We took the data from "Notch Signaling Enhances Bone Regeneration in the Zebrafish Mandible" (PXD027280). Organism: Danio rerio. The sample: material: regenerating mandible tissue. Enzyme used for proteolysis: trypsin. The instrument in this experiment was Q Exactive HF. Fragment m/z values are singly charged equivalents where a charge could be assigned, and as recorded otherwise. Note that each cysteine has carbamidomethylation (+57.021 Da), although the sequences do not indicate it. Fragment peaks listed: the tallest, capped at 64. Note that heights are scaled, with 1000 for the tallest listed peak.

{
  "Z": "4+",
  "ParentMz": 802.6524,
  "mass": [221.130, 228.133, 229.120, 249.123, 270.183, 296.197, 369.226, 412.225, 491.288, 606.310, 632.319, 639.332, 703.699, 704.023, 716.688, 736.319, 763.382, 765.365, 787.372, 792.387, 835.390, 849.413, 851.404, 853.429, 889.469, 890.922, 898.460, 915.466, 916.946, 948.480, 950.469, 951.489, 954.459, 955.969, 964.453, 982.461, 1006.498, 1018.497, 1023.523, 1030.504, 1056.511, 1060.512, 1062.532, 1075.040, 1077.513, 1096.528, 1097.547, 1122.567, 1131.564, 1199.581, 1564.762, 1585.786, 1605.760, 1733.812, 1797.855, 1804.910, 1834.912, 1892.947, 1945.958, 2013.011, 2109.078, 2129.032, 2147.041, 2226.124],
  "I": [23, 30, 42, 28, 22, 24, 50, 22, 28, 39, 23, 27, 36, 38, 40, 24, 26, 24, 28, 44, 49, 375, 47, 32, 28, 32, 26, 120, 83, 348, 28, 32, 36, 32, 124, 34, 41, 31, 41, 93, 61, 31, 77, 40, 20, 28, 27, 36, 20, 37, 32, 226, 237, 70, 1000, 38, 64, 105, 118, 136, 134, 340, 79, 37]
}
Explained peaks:
- y5, 491.288
- y6, 606.310
- y7, 792.387
- y8, 849.413
- y9, 948.480
- b15, 1733.812
- b16++, 916.946
- b17, 1945.958
- b18++, 1030.504
- b19, 2147.041
- y11-NH3, 1131.564
- b19-H2O, 2129.032
- int. GAV, 228.133
- int. IVG, 270.183
Top candidate: ESIILHGAVLQDHCCVLNSIVGWDSTVGK
How sure: highly likely
Alternative assignments: none
PTMs: only the fixed ones
Formula: C139H223N39O44S2
Calculated mass: 3206.5853 Da
Mass error: -1.5 ppm
Species: Danio rerio
Residues whose order the peaks leave open: E1-C15, S25-K29